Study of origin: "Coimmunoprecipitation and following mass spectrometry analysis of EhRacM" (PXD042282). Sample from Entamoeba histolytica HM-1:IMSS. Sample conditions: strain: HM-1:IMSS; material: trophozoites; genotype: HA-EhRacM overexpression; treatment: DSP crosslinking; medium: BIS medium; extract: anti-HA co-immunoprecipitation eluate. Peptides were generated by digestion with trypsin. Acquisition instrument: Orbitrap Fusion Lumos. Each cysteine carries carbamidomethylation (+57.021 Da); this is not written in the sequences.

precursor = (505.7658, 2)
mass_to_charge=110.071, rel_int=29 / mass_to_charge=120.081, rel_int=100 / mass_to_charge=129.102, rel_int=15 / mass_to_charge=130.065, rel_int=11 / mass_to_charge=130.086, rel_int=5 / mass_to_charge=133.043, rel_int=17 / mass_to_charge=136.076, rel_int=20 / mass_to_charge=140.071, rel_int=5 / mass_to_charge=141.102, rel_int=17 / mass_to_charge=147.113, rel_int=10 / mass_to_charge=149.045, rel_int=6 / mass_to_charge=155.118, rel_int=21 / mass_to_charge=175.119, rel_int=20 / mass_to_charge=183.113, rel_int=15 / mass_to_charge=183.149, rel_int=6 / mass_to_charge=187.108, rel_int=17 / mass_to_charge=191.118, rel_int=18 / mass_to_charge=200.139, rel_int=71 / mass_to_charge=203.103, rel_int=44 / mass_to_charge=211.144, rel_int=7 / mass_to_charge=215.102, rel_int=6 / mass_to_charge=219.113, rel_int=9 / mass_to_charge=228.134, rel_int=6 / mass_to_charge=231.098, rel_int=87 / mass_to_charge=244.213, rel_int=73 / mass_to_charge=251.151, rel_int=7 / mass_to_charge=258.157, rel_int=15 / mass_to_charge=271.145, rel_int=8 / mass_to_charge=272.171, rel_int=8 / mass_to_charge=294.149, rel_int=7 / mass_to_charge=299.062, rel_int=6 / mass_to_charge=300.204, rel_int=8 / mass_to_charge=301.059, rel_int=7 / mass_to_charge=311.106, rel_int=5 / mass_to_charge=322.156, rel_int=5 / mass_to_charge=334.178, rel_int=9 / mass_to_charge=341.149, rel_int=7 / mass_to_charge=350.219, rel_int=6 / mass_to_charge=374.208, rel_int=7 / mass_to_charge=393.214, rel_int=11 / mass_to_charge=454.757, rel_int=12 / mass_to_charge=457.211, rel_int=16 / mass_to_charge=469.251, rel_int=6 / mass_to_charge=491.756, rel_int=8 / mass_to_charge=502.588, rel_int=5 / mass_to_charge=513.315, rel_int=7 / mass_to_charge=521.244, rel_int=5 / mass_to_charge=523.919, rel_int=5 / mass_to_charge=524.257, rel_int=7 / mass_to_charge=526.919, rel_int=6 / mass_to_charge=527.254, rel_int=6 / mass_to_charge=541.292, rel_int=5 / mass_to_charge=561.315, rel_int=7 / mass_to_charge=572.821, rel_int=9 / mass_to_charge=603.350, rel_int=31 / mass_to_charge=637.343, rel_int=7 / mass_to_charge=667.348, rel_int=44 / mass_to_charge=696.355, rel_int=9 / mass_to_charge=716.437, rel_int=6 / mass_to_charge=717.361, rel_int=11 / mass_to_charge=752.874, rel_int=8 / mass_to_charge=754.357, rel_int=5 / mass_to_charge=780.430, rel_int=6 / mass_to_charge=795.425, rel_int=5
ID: TEIPIYM(+15.99)K, probability 99%
Mods: oxidation on M7
Monoisotopic mass: 1009.5154 Da
Matched intensity: 33%
Cleavages seen: 5 of 7
Taxon: Entamoeba histolytica
Peaks accounted for:
y1: 147.113
y2: 294.149
y3: 457.211
y5: 667.348
y5^2: 334.178
y6: 780.430
b2: 231.098
y1-H2O: 129.102
y1-NH3: 130.086
y3-CH4SO: 393.214
y5-CH4SO: 603.350
y6-CH4SO: 716.437
a2: 203.103
internal-PIY: 374.208
internal-PIYM(+15.99): 521.244
imm. Y: 136.076